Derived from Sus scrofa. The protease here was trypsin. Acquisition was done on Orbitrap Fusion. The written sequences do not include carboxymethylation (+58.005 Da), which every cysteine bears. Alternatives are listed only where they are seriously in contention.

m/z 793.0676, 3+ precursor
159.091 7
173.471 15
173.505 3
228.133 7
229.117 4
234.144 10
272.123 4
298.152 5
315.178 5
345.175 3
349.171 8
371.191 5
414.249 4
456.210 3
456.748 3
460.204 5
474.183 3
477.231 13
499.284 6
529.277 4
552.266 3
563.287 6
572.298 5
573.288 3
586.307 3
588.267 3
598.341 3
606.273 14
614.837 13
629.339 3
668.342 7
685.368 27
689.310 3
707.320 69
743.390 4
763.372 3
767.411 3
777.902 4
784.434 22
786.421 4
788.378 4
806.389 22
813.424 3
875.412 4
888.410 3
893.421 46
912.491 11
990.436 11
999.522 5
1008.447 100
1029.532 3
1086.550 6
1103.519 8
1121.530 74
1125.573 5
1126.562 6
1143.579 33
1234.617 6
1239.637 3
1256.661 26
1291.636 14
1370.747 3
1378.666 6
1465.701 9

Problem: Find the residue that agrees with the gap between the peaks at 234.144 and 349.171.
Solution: The separation is 115.027, consistent with aspartate (D) at residue mass 115.027.

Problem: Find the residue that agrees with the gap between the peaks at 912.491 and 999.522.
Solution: Gap 87.031: serine (S), residue mass 87.032.

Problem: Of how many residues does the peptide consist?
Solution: The peptide is 22 residues long.

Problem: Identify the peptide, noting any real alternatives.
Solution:
1. WKVDGVVQSSGILDSVTEQDSK (99%)

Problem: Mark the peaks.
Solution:
159.091: immonium W
228.133: int VQ
229.117: int LD
234.144: y2
272.123: int VDG
298.152: b2-17
315.178: b2
345.175: int SSGI
349.171: y3
371.191: int VDGV
414.249: b3
456.748: b8^2
460.204: y4-17
474.183: int TEQD
477.231: y4
529.277: b4
552.266: y10-18^2
563.287: b11-18^2
572.298: b11^2
588.267: y5-18
606.273: y5
668.342: b6-17
685.368: b6
689.310: y6-18
707.320: y6
767.411: b7-17
784.434: b7
788.378: y7-18
806.389: y7
875.412: y8-18
893.421: y8
912.491: b8
990.436: y9-18
999.522: b9
1008.447: y9
1086.550: b10
1103.519: y10-18
1121.530: y10
1125.573: b11-18
1126.562: b11-17
1143.579: b11
1234.617: y11
1239.637: b12-17
1256.661: b12
1291.636: y12
1378.666: y13
1465.701: y14